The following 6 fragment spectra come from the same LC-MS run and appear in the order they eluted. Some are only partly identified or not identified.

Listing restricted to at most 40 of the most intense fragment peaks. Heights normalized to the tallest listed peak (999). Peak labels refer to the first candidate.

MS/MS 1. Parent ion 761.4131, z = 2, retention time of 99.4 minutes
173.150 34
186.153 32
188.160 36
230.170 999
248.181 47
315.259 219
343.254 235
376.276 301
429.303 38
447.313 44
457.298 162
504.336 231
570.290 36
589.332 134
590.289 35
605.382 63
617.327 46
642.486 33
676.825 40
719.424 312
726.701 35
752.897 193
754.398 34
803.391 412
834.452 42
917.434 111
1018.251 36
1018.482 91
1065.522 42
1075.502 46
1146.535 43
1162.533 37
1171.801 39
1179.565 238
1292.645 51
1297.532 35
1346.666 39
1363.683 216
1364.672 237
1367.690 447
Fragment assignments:
| m/z | ion |
|---|---|
| 376.276 | y1 +K[+229.1629] |
| 447.313 | y2 +A |
| 504.336 | y3 +G |
| 605.382 | y4 +T |
| 719.424 | y5 +N |
| 834.452 | y6 +D |
| 1065.522 | y8 +C[+57.0215]A |
| 1179.565 | y9 +N |
| 590.289 | y9++ |
| 343.254 | b1 +[+229.1629]-I |
| 457.298 | b2 +N |
| 617.327 | b3 +C[+57.0215] |
| 803.391 | b5 +AD |
| 917.434 | b6 +N |
| 1018.482 | b7 +T |
| 1075.502 | b8 +G |
| 1146.535 | b9 +A |
| 1162.533 | y9-NH3 |
| 315.259 | a1 |
| 429.303 | a2 |
| 589.332 | a3 |
| 752.897 | p-NH3++ |
| 230.170 | intact tag |
Candidate sequences:
1. [+229.1629]-INC[+57.0215]ADNTGAK[+229.1629] 90%

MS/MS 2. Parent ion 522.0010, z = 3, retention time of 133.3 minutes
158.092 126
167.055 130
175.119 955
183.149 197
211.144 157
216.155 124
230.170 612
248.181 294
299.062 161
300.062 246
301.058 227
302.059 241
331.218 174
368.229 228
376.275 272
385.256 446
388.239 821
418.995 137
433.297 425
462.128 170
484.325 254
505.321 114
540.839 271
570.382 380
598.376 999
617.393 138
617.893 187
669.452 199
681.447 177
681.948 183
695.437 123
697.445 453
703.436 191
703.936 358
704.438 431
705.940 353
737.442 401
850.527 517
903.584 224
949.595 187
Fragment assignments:
| m/z | ion |
|---|---|
| 175.119 | y1 +R |
| 385.256 | y3 +PL |
| 484.325 | y4 +V |
| 617.393 | y11++ |
| 331.218 | b1 +[+229.1629]-T |
| 388.239 | b2 +G |
| 598.376 | b4 +PL |
| 697.445 | b5 +V |
| 540.839 | b8++ +LNR |
| 695.437 | b11++ +VPL |
| 158.092 | y1-NH3 |
| 368.229 | y3-NH3 |
| 737.442 | y6-NH3 |
| 850.527 | y7-NH3 |
| 949.595 | y8-NH3 |
| 570.382 | a4 |
| 669.452 | a5 |
| 183.149 | internal PL-CO |
| 211.144 | internal PL |
| 230.170 | intact tag |
| 617.893 | y11++ isotope |
Candidate sequences:
1. [+229.1629]-TGPLVLNRVPLR 99%

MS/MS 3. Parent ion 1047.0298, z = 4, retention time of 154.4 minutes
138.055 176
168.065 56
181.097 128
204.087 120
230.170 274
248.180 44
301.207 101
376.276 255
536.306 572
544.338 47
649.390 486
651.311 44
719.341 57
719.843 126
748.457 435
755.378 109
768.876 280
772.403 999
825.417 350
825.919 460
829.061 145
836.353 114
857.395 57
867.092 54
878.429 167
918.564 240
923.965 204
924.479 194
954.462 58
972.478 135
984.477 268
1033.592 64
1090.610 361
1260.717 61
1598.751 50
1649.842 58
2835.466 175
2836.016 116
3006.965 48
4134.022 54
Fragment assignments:
| m/z | ion |
|---|---|
| 376.276 | y1 +K[+229.1629] |
| 536.306 | y2 +C[+57.0215] |
| 649.390 | y3 +L |
| 748.457 | y4 +V |
| 918.564 | y6 +GI |
| 1033.592 | y7 +D |
| 1090.610 | y8 +G |
| 1260.717 | y10 +AV |
| 301.207 | b1 +[+229.1629]-A |
| 772.403 | b5 |
| 984.477 | b7 +PD |
| 719.341 | b10++ +C[+57.0215]RH |
| 768.876 | b11++ +V |
| 825.417 | b12++ +I |
| 755.378 | b5-NH3 |
| 230.170 | intact tag |
| 719.843 | b10++ isotope |
| 825.919 | b12++ isotope |
Candidate sequences:
1. [+229.1629]-ALENDPDC[+57.0215]RHVIPM[+15.9949]NPNTNDLFNAVGDGIVLC[+57.0215]K[+229.1629] picked at isotope +2 60%
2. [+229.1629]-ALENDPDC[+57.0215]RHVIP[+15.9949]MNPNTNDLFNAVGDGIVLC[+57.0215]K[+229.1629] picked at isotope +2 10%
3. [+229.1629]-ALENDPDC[+57.0215]RHVIPMNP[+15.9949]NTNDLFNAVGDGIVLC[+57.0215]K[+229.1629] picked at isotope +2 10%
Same sequence; the site is what is uncertain.

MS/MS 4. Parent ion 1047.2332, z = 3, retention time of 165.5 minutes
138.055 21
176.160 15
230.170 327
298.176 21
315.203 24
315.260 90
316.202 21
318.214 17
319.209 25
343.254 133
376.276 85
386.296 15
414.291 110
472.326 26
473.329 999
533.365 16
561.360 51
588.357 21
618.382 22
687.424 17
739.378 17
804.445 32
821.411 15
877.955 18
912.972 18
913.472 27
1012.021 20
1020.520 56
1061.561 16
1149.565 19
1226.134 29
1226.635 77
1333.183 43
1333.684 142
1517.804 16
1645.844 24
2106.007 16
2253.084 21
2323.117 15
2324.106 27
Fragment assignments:
| m/z | ion |
|---|---|
| 376.276 | y1 +K[+229.1629] |
| 473.329 | y2 +P |
| 588.357 | y3 +D |
| 687.424 | y4 +V |
| 343.254 | b1 +[+229.1629]-I |
| 414.291 | b2 +A |
| 561.360 | b3 +F |
| 618.382 | b4 +G |
| 804.445 | b6 +GE |
| 1020.520 | b8 +TD |
| 1149.565 | b9 +E |
| 739.378 | b12++ +ATR |
| 912.972 | b15++ +YIA |
| 1012.021 | b17++ +PT |
| 1061.561 | b18++ +V |
| 1226.134 | b21++ +LTD |
| 1333.183 | b23++ +VD |
| 315.260 | a1 |
| 386.296 | a2 |
| 533.365 | a3 |
| 298.176 | internal PTV |
| 230.170 | intact tag |
| 913.472 | b15++ isotope |
| 1226.635 | b21++ isotope |
| 1333.684 | b23++ isotope |
Candidate sequences:
1. [+229.1629]-IAFGGETDEATRYIAPTVLTDVDPK[+229.1629] picked at isotope +2 99%

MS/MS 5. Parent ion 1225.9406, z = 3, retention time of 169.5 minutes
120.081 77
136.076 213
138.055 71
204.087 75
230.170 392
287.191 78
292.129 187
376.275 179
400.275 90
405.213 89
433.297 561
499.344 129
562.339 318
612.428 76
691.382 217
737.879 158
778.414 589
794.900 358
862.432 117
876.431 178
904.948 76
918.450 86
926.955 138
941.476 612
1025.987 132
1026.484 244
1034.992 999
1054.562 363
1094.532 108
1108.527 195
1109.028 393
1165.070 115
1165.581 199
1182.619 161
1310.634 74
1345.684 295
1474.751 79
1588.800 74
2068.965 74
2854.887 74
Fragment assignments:
| m/z | ion |
|---|---|
| 376.275 | y1 +K[+229.1629] |
| 433.297 | y2 +G |
| 562.339 | y3 +E |
| 691.382 | y4 +E |
| 778.414 | y5 +S |
| 941.476 | y6 +Y |
| 1054.562 | y7 +L |
| 1182.619 | y8 +Q |
| 287.191 | b1 +[+229.1629]-G |
| 400.275 | b2 +L |
| 499.344 | b3 +V |
| 612.428 | b4 +L |
| 1474.751 | b11 |
| 737.879 | b11++ |
| 1588.800 | b12 +N |
| 794.900 | b12++ |
| 876.431 | b13++ +Y |
| 926.955 | b14++ +T |
| 2068.965 | b16 +TD |
| 1034.992 | b16++ |
| 1108.527 | b17++ +F |
| 1165.070 | b18++ +I |
| 1310.634 | b20++ +YQ |
| 918.450 | b14-NH3++ |
| 1025.987 | b16-H2O++ |
| 1026.484 | b16-NH3++ |
| 292.129 | internal YQ |
| 405.213 | internal IYQ |
| 120.081 | immonium F |
| 136.076 | immonium Y |
| 230.170 | intact tag |
| 1109.028 | b17++ isotope |
| 1165.581 | b18++ isotope |
Candidate sequences:
1. [+229.1629]-GLVLRNESC[+57.0215]SENYTTDFIYQLYSEEGK[+229.1629] picked at isotope +2 99%

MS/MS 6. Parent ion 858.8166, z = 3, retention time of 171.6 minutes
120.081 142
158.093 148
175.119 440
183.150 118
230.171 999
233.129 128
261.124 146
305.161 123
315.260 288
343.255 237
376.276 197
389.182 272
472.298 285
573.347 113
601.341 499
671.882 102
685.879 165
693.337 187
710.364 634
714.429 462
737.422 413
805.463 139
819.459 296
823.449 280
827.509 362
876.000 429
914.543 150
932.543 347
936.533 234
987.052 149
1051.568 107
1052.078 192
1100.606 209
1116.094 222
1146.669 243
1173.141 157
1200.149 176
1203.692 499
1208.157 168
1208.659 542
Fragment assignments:
| m/z | ion |
|---|---|
| 175.119 | y1 +R |
| 710.364 | y5 |
| 823.449 | y6 +L |
| 936.533 | y7 +L |
| 1146.669 | y9 +PI |
| 1203.692 | y10 +G |
| 737.422 | y12++ +NR |
| 987.052 | y17++ |
| 1051.568 | y18++ +E |
| 1116.094 | y19++ +E |
| 343.255 | b1 +[+229.1629]-I |
| 472.298 | b2 +E |
| 601.341 | b3 +E |
| 714.429 | b4 +L |
| 827.509 | b5 +L |
| 914.543 | b6 +S |
| 1100.606 | b8 +GE |
| 685.879 | b10++ +NR |
| 819.459 | b13++ +GPI |
| 876.000 | b14++ +L |
| 932.543 | b15++ +L |
| 158.093 | y1-NH3 |
| 305.161 | y2-NH3 |
| 693.337 | y5-NH3 |
| 671.882 | y11-NH3++ |
| 315.260 | a1 |
| 573.347 | a3 |
| 233.129 | internal PY-CO |
| 261.124 | internal PY |
| 389.182 | internal PYQ |
| 120.081 | immonium F |
| 230.171 | intact tag |
| 1052.078 | y18++ isotope |
Candidate sequences:
1. [+229.1629]-IEELLSGENRGPILLPYQFR picked at isotope +1 99%

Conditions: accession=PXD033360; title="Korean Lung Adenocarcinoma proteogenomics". The sample was taken from Homo sapiens. Experimental condition: material: lung tissue; clinical group: never-smoker lung adenocarcinoma without EGFR or ALK alteration; extract: tryptic peptides, high-pH reversed-phase fraction, global proteome; fraction: 17. The protease here was trypsin. Recorded with HCD fragmentation (instrument: Q Exactive).